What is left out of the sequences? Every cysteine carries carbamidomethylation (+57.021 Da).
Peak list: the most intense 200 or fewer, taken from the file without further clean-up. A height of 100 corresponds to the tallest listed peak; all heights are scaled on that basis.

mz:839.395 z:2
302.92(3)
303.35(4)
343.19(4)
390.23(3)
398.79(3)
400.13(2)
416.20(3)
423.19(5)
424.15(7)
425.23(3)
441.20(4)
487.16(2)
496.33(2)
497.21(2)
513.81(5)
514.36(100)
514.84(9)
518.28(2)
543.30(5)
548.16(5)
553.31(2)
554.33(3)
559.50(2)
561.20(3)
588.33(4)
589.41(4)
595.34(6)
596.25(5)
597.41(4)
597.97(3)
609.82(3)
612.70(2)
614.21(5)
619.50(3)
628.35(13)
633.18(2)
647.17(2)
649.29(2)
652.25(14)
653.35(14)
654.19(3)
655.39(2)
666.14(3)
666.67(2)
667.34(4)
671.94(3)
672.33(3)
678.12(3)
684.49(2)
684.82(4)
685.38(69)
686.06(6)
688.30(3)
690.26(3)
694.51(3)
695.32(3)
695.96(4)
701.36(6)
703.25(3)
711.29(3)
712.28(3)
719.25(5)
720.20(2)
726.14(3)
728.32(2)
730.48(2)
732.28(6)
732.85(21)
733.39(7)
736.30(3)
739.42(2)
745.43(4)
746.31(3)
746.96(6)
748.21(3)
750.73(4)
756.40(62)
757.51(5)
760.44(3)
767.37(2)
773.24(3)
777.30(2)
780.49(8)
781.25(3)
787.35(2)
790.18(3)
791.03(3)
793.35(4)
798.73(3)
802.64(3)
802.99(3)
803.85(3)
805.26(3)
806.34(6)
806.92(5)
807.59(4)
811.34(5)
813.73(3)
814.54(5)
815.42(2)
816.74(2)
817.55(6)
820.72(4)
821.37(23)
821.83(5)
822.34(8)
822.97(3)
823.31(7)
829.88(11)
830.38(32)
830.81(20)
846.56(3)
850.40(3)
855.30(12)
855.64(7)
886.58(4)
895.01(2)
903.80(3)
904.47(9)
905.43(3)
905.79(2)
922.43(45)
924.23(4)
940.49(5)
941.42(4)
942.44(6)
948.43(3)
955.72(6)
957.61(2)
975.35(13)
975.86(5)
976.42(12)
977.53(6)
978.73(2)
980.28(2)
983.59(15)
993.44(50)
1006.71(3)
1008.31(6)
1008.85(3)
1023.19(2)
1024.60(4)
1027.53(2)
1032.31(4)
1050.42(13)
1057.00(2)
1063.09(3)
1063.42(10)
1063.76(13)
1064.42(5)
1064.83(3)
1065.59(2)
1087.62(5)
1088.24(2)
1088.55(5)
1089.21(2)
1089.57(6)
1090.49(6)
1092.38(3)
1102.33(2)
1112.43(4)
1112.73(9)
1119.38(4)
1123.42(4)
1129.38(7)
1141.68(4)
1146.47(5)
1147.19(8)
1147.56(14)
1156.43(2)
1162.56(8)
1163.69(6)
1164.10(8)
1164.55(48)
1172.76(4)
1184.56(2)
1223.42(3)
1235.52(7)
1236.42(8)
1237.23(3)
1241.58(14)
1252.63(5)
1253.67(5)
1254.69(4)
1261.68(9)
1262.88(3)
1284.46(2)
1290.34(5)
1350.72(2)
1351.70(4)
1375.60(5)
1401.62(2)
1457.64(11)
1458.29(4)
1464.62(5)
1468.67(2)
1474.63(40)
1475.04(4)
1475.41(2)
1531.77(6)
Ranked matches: {"GTFMEEQVAGNPNVGK": "high, 99%"}
PTMs: none
Calculated mass: 1676.7828 Da
Matched intensity: 45%
Cleavages seen: 12 of 15
Protein match: Uncharacterized protein (AB1Y20_015532, A0AB34K1Q7)
Position in protein: 6-21
Observed mass: 1676.775 Da
Order taken from the database: G1-M4
Peak annotations:
* 496.33 = y(5)-H2O+
* 514.36 = y(5)+
* 628.35 = y(6)+
* 685.38 = y(7)+
* 695.32 = b(6)+
* 756.40 = y(8)+
* 757.51 = y(8)+ isotope
* 806.34 = b(7)-NH3+
* 830.38 = precursor-H2O++
* 855.30 = y(9)+
* 904.47 = b(8)-H2O+
* 922.43 = b(8)+
* 975.35 = b(9)-H2O+
* 983.59 = y(10)+
* 993.44 = b(9)+
* 1050.42 = b(10)+
* 1112.73 = y(11)+
* 1146.47 = b(11)-H2O+
* 1147.56 = b(11)-NH3+
* 1164.55 = b(11)+
* 1241.58 = y(12)+
* 1261.68 = b(12)+
* 1262.88 = b(12)+ isotope
* 1375.60 = b(13)+
* 1457.64 = b(14)-NH3+
* 1474.63 = b(14)+
* 1531.77 = b(15)+

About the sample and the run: Organism: Prymnesium parvum. Sample conditions: strain: 12B1; material: lyophilized cell pellet; extract: tryptic peptides (urea/SDS lysate). Digested with trypsin. The instrument was Orbitrap Fusion, and the fragmentation method was CID. MS2 resolution: low (0.5 m/z tolerance).